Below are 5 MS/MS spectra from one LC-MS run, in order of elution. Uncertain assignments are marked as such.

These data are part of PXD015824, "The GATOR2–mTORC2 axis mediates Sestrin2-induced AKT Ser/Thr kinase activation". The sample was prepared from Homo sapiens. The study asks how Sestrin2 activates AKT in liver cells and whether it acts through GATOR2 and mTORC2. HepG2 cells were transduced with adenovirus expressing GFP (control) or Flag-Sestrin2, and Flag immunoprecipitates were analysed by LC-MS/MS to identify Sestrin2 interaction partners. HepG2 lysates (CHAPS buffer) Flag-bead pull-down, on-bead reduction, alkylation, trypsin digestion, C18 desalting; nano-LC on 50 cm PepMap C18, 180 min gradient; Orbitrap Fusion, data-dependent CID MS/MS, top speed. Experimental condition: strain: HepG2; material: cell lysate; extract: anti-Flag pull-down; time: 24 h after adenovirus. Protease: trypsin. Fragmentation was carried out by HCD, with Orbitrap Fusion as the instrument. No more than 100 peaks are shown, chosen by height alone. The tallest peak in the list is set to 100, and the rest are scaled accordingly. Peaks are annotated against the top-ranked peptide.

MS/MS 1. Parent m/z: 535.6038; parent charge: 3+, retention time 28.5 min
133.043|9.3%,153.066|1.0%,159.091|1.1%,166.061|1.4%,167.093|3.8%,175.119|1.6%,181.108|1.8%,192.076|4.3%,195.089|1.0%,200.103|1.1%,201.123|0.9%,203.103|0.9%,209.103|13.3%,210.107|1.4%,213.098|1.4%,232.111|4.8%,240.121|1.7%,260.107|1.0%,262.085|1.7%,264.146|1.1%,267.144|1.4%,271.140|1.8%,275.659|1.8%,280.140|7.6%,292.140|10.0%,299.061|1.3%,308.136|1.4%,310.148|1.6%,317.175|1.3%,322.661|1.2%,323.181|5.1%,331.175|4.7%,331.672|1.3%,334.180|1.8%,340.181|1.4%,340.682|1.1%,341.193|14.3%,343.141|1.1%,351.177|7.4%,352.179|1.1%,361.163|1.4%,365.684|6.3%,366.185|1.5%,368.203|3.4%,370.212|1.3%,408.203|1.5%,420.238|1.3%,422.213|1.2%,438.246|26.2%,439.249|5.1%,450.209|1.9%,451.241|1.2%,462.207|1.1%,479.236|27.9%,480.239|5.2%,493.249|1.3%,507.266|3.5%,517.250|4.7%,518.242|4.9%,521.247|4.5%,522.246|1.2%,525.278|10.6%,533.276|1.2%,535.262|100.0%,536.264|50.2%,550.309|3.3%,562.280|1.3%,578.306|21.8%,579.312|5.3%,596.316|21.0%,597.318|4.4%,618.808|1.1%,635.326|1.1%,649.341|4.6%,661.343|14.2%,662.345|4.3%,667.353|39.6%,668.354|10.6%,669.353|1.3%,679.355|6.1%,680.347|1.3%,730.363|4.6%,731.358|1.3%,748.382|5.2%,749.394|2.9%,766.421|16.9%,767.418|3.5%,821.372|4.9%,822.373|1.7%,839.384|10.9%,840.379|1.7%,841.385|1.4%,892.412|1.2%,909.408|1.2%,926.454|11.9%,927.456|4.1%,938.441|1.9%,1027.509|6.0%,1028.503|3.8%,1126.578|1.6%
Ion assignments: immonium C(cam) at 133.043, a2 at 181.108, int(AQ) at 200.103, int(VT) at 201.123, b2 at 209.103, b2+i at 210.107, int(C[Carbamidomethyl]V-28) at 232.111, b5(2+) at 240.121, int(C[Carbamidomethyl]V) at 260.107, int(TC[Carbamidomethyl]) at 262.085, int(PH[Carbamidomethyl]-28) at 264.146, int(AAQ) at 271.140, b3 at 280.140, int(PH[Carbamidomethyl]) at 292.140, y2-18 at 323.181, b7-18(2+) at 331.175, y6(2+) at 334.180, b7(2+) at 340.181, b7(2+)+i at 340.682, y2 at 341.193, b4 at 351.177, b4+i at 352.179, int(AAQV) at 370.212, int(HAAQ) at 408.203, y3-18 at 420.238, y3 at 438.246, y3+i at 439.249, int(ASPH[Carbamidomethyl]) at 450.209, a5 at 451.241, b5-17 at 462.207, b5 at 479.236, b5+i at 480.239, y4-18 at 507.266, y4 at 525.278, a6 at 550.309, b6 at 578.306, b6+i at 579.312, y5 at 596.316, y5+i at 597.318, y11-18(2+) at 618.808, y6-18 at 649.341, b7-18 at 661.343, b7-18+i at 662.345, y6 at 667.353, y6+i at 668.354, y6+2i at 669.353, b7 at 679.355, y7 at 766.421, y7+i at 767.418, b8-18 at 821.372, b8-18+i at 822.373, b8 at 839.384, y8 at 926.454, y8+i at 927.456, b9 at 938.441, y9 at 1027.509, y9+i at 1028.503, y10 at 1126.578
Top candidate: AHAAQVTC[Carbamidomethyl]VAASPH[Carbamidomethyl]K (confidence 70%) or AHAAQVTC[Carbamidomethyl]VAASPHK[Carbamidomethyl] (confidence 5%)

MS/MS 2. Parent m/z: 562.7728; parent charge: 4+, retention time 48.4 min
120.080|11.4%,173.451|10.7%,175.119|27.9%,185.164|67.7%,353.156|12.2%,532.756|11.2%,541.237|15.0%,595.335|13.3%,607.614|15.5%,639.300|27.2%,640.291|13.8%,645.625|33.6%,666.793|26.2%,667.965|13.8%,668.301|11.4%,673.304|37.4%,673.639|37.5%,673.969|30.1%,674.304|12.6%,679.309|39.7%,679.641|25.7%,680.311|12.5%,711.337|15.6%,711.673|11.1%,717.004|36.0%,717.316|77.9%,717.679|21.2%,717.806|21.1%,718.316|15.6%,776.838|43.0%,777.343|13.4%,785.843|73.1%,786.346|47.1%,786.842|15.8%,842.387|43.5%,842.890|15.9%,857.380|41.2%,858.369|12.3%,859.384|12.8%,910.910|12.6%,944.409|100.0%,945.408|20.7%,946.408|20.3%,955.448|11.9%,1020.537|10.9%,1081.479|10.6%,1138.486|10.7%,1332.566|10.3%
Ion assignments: immonium F at 120.080, y1 at 175.119, a2 at 185.164, int(TNH) at 353.156, y8(2+) at 541.237, y14(3+) at 607.614, y4 at 639.300, y15(3+) at 645.625, y10(2+) at 666.793, y16(3+) at 679.309, y16(3+)+i at 679.641, y17(3+) at 717.004, y11(2+) at 717.316, y12-18(2+) at 776.838, y12-18(2+)+i at 777.343, y12(2+) at 785.843, y12(2+)+i at 786.346, y12(2+)+2i at 786.842, y13(2+) at 842.387, y13(2+)+i at 842.890, y6 at 857.380, y14(2+) at 910.910, y7 at 944.409, y7+i at 945.408, y7+2i at 946.408, y8 at 1081.479, y10 at 1332.566
Top candidate: VLTNHIHTGH[Carbamidomethyl]HSSMFWMR (confidence 65%) or VLTNHIHTGHH[Carbamidomethyl]SSMFWMR (confidence 5%)

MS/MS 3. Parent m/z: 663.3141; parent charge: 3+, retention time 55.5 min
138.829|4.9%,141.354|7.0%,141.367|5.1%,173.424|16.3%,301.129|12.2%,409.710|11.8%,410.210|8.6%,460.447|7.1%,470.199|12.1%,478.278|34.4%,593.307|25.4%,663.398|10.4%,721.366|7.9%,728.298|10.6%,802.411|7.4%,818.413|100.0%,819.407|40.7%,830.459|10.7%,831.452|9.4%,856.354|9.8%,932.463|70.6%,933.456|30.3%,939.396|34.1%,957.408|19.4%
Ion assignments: b2 at 301.129, y7(2+) at 409.710, y7(2+)+i at 410.210, b9-18(2+) at 470.199, y4 at 478.278, y5 at 593.307, y6 at 721.366, b7 at 728.298, y7 at 818.413, b8 at 856.354, y8 at 932.463, b9-18 at 939.396, b9 at 957.408
Top candidate: HYTGPGDQTVNPQN[Deamidated]GFVR (confidence 98%)
Modifications: deamidation on N14
Taxon: Homo sapiens
Order not fixed by the main ion series: H1-Y2, T3-D7, G15-R18

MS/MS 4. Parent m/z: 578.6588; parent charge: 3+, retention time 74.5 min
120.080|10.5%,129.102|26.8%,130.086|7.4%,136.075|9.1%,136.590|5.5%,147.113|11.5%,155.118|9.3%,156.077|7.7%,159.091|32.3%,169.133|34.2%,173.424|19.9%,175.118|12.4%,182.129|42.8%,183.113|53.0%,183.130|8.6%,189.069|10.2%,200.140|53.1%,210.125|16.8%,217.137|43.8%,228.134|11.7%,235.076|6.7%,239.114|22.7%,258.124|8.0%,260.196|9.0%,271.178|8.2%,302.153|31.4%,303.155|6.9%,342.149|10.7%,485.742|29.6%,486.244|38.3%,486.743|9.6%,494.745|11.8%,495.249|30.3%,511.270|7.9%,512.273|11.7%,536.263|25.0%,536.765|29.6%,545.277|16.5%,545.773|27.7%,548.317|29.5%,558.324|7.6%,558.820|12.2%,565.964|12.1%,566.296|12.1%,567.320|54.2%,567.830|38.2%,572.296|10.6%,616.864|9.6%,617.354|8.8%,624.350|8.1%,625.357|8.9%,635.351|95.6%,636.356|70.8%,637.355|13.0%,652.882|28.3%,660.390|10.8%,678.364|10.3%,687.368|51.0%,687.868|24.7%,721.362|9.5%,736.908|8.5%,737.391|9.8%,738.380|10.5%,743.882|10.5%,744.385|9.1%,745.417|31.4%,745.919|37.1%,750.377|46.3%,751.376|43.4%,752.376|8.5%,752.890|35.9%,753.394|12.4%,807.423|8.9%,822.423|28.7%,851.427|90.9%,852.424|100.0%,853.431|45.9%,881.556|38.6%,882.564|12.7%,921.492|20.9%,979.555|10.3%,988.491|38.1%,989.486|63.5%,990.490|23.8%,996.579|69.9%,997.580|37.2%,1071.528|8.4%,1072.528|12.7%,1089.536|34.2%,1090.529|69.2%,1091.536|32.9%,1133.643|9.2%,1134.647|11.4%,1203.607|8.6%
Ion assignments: y1-18 at 129.102, y1-17 at 130.086, y1 at 147.113, immonium W at 159.091, a2 at 217.137, y2 at 260.196, y10-18(2+) at 558.324, y10(2+) at 567.320, y11(2+) at 616.864, y13-17(2+) at 736.908, b6 at 738.380, y13(2+) at 745.417, y13(2+)+i at 745.919, y8 at 881.556, y8+i at 882.564, y9-17 at 979.555, y9 at 996.579, y9+i at 997.580, y10 at 1133.643, y10+i at 1134.647
Top candidate: IMWAVHN[Deamidated]GTRPPLIK (confidence 90%)
Modifications: deamidation on N7
Taxon: Homo sapiens
Order not fixed by the main ion series: I1-M2, W3-A4, G8-L13

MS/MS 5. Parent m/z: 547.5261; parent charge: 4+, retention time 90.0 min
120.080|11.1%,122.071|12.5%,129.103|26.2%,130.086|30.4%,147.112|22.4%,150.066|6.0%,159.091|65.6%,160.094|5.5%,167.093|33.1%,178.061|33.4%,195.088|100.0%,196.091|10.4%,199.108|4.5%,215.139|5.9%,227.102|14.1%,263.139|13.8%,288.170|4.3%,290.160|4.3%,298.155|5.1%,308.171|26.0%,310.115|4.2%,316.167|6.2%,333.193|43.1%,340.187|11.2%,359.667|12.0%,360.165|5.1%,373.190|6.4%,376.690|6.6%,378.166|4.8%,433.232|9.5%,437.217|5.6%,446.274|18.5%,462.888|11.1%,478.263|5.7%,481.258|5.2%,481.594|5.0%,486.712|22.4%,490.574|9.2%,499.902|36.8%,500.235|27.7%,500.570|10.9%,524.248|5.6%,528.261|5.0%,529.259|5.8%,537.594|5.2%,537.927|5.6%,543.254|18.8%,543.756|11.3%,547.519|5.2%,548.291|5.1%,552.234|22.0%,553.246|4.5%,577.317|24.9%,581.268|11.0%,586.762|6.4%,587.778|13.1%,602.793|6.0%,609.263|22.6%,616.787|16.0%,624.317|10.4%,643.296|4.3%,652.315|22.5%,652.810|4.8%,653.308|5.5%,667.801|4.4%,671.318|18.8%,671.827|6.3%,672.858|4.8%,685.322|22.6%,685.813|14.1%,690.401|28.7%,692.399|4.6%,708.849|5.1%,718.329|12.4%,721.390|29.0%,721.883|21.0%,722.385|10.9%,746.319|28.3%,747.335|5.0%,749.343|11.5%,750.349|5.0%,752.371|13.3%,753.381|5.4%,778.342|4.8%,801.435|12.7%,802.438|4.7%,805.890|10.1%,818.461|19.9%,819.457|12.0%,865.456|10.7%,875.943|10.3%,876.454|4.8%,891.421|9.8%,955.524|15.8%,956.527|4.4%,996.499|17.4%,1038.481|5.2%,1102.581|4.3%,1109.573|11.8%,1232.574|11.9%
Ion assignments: immonium F at 120.080, y1-18 at 129.103, y1-17 at 130.086, y1 at 147.112, immonium W at 159.091, immonium W+i at 160.094, a2 at 167.093, b2 at 195.088, b2+i at 196.091, int(PE-28) at 199.108, int(PE) at 227.102, b3-18 at 290.160, b3 at 308.171, int(N[Deamidated]GH) at 310.115, y2-17 at 316.167, y2 at 333.193, int(PEL) at 340.187, int(QLM) at 373.190, b4 at 437.217, y3 at 446.274, y7(2+) at 478.263, y11(3+) at 481.258, y11(3+)+i at 481.594, b9(2+) at 486.712, b13(3+) at 499.902, b13(3+)+i at 500.235, b13(3+)+2i at 500.570, a5 at 524.248, b14(3+) at 537.594, b14(3+)+i at 537.927, b10(2+) at 543.254, b10(2+)+i at 543.756, b5 at 552.234, y4 at 577.317, b15(3+) at 581.268, b6 at 609.263, b11(2+) at 616.787, int(PELFH) at 624.317, y10(2+) at 672.858, b12(2+) at 685.322, y5 at 690.401, a7 at 718.329, y11(2+) at 721.390, b7 at 746.319, b13(2+) at 749.343, int(PELFHQ) at 752.371, int(PELFHQ)+i at 753.381, y6-17 at 801.435, y6-17+i at 802.438, b14(2+) at 805.890, y6 at 818.461, y6+i at 819.457, y14(2+) at 875.943, y7 at 955.524, y7+i at 956.527, y8 at 1102.581, b11 at 1232.574
Top candidate: GHLEN[Deamidated]GHPELFHQLMLWK (confidence 98%)
Modifications: deamidation on N5
Taxon: Homo sapiens
Order not fixed by the main ion series: G1-H2